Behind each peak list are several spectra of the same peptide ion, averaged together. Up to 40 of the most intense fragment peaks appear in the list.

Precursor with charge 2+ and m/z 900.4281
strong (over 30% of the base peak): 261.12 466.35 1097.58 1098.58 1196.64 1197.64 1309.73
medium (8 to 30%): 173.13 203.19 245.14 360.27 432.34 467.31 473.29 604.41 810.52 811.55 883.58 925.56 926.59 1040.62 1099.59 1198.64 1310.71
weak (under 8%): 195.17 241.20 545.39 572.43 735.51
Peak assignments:
466.35  y4
810.52  y7 +C(cam)AL
925.56  y8 +D
1040.62  y9 +D
1097.58  y10 +G
1196.64  y11 +V
1309.73  y12 +I
261.12  b2 +ME
604.41  b5 +MVI
473.29  b4-H2O
467.31  y4 13C
811.55  y7 13C
1098.58  y10 13C
1197.64  y11 13C
1310.71  y12 13C
Best hit: MEMVIVGDDC(cam)ALPPPR (confidence 98%)
PTMs: carbamidomethylation on C10 | Formula: C76H126N20O24S3 | Theoretical neutral mass: 1798.8416 Da | Bond coverage: 8 of 15 | Residues whose order the peaks leave open: M1-E2, M3-V4, C10-L12, P13-R16

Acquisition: Sample organism: Zea mays. Method used for fragmentation: HCD. Fragment m/z values are accurate only to about 0.5.